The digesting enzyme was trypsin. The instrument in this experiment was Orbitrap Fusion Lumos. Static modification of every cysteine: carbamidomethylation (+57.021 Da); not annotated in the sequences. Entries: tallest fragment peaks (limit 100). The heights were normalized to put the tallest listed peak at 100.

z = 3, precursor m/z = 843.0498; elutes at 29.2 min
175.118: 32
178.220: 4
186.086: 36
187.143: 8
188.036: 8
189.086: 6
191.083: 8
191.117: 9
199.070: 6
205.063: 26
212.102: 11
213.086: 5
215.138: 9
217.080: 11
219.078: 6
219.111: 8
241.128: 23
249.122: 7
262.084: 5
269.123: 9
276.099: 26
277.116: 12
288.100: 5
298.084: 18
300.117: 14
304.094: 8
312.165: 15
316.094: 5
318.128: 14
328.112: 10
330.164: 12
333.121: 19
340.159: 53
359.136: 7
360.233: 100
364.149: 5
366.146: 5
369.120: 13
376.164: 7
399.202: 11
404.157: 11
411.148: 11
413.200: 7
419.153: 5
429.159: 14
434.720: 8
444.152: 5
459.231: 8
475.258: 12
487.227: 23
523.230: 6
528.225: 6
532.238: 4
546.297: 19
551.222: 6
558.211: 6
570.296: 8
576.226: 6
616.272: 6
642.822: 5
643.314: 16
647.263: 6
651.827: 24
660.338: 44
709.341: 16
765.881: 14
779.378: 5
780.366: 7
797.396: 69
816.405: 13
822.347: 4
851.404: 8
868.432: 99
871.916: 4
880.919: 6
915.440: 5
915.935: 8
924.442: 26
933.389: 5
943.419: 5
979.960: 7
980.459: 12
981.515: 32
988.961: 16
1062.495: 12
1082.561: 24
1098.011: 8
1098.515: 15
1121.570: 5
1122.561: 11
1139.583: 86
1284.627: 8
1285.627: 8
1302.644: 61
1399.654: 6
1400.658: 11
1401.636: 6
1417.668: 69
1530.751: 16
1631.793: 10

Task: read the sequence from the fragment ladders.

The precursor m/z of 843.0498 at charge 3+ translates to a neutral mass of 2526.128 Da.

y series from the C-terminal end, starting value H2O + H+ (19.018):
y1 175.118: +156.100 = R
y3 360.233: +185.115 = possibly G + K (order not shown)
y4 475.258: +115.025 = D
y5 546.297: +71.039 = A
y6 660.338: +114.041 = N
y7 797.396: +137.058 = H
y8 868.432: +71.036 = A
y9 981.515: +113.083 = L/I
y10 1082.561: +101.046 = T
y11 1139.583: +57.022 = G
y12 1302.644: +163.061 = Y
y13 1417.668: +115.024 = D
y14 1530.751: +113.083 = L/I
y15 1631.793: +101.042 = T
Remainder from the last y ion to MH+: 895.34 = a gap (residues unknown)

b series, read from the N-terminus, beginning at a proton (1.007):
b ion 186.086: +185.079 = possibly A + N, or G + Q (order not shown)
b ion 333.121: +147.035 = M(+15.99)
b ion 404.157: +71.036 = A
b ion 551.222: +147.065 = F

The complement of y 1631.793 lies 345.13 from b 551.222: a gap (residues unknown)

The steps fix (185.079 Da)M[Oxidation]AF(345.13 Da)TLDYGTLAHNAD(185.115 Da)R, where a mass stands for residues that they leave open. Read L as L or I.

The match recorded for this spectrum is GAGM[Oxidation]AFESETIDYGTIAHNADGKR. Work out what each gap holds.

185.079: GAG, 185.080 by calculation
345.13: ESE, 345.117 by calculation
185.115: GK, 185.116 by calculation
Peptide mass: 2526.145 Da (calculated).

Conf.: 0.99
Matched peaks: y(1) (175.118), b(3) (186.086), internal TI-CO (187.143), internal ES-CO (189.086), internal M[Oxidation]A-CO (191.083), internal AF-CO (191.117), internal ES-H2O (199.070), internal GM[Oxidation] (205.063), internal TI (215.138), internal ES (217.080), internal M[Oxidation]A (219.078), internal AF (219.111), internal FE-CO (249.122), b(4)-CH4SO (269.123), internal AGM[Oxidation] (276.099), internal FE (277.116), internal SET-H2O (300.117), internal SET (318.128), internal TID (330.164), b(4) (333.121), b(5)-CH4SO (340.159), y(3) (360.233), internal FES (364.149), internal M[Oxidation]AF (366.146), a(5) (376.164), y(7)(2+) (399.202), b(5) (404.157), y(8)(2+) (434.720), y(4) (475.258), b(6)-CH4SO (487.227), a(6) (523.230), y(5) (546.297), b(6) (551.222), y(11)(2+) (570.296), b(7)-CH4SO (616.272), y(12)-H2O(2+) (642.822), y(6)-NH3 (643.314), y(12)(2+) (651.827), y(6) (660.338), y(13)(2+) (709.341), y(14)(2+) (765.881), y(7)-H2O (779.378), y(7)-NH3 (780.366), y(7) (797.396), y(15)(2+) (816.405), y(8)-NH3 (851.404), y(8) (868.432), y(16)-H2O(2+) (871.916), y(16)(2+) (880.919), y(17)-H2O(2+) (915.440), y(17)-NH3(2+) (915.935), y(17)(2+) (924.442), b(10)-CH4SO (933.389), y(18)-H2O(2+) (979.960), y(18)-H2O(2+)+i (980.459), y(9) (981.515), y(18)(2+) (988.961), y(19)(2+) (1062.495), y(10) (1082.561), y(20)(2+) (1098.011), y(20)(2+)+i (1098.515), y(11)-H2O (1121.570), y(11)-NH3 (1122.561), y(11) (1139.583), y(12)-H2O (1284.627), y(12)-NH3 (1285.627), y(12) (1302.644), y(13)-H2O (1399.654), y(13) (1417.668), y(14) (1530.751), y(15) (1631.793)